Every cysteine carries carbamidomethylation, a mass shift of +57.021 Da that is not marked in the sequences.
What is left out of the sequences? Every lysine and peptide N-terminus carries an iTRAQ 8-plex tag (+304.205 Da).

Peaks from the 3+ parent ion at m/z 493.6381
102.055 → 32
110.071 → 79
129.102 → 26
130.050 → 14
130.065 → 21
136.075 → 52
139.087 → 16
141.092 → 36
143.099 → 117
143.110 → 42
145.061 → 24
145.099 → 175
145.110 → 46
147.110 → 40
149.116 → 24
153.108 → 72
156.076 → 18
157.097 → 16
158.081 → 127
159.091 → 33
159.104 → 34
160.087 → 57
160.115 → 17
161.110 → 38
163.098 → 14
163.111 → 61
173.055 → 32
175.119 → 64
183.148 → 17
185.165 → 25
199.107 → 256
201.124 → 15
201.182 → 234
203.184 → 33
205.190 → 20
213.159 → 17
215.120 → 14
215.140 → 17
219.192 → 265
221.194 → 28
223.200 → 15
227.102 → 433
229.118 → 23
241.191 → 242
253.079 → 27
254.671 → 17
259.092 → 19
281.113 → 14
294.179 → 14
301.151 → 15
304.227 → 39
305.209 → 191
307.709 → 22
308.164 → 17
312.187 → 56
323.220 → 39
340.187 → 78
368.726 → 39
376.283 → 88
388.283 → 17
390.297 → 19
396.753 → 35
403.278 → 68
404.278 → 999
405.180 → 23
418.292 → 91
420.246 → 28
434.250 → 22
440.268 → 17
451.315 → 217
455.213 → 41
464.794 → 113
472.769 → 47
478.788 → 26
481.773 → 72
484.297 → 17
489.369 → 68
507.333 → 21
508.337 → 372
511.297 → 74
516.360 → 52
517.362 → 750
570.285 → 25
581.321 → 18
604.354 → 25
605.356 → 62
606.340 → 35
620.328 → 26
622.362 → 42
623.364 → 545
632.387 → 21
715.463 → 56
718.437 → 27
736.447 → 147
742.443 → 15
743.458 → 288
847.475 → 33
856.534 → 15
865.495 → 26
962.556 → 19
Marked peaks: 451.315 y(1) | 508.337 y(2) | 254.671 y(2)^2+ | 623.364 y(3) | 312.187 y(3)^2+ | 736.447 y(4) | 368.726 y(4)^2+ | 865.495 y(5) | 481.773 y(6)^2+ | 404.278 b(1) | 517.362 b(2) | 743.458 b(4) | 856.534 b(5) | 605.356 y(3)-H2O | 606.340 y(3)-NH3 | 718.437 y(4)-H2O | 847.475 y(5)-H2O | 472.769 y(6)-H2O^2+ | 376.283 a(1) | 489.369 a(2) | 715.463 a(4) | 145.061 internal N(+0.98)G-CO | 173.055 internal N(+0.98)G | 199.107 internal PE-CO | 201.124 internal LN(+0.98)-CO | 227.102 internal PE | 229.118 internal LN(+0.98) | 340.187 internal IPE | 455.213 internal PELN(+0.98) | 102.055 immonium E | 305.209 whole tag
First choice: VIPELN(+0.98)GK
Chance of being right: 99%
PTMs: deamidation on N6
Elemental formula: C53[13C]14H115N15[15N]2O19
Theoretical neutral mass: 1477.8966 Da
Precursor error: -2.8 ppm
Bond coverage: 7 of 7

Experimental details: The biological material was derived from Penaeus vannamei. Experimental condition: material: hepatopancreas; treatment: white spot syndrome virus infection; time: 12 h post infection. Digestion protease: trypsin. Source instrument: Q Exactive HF.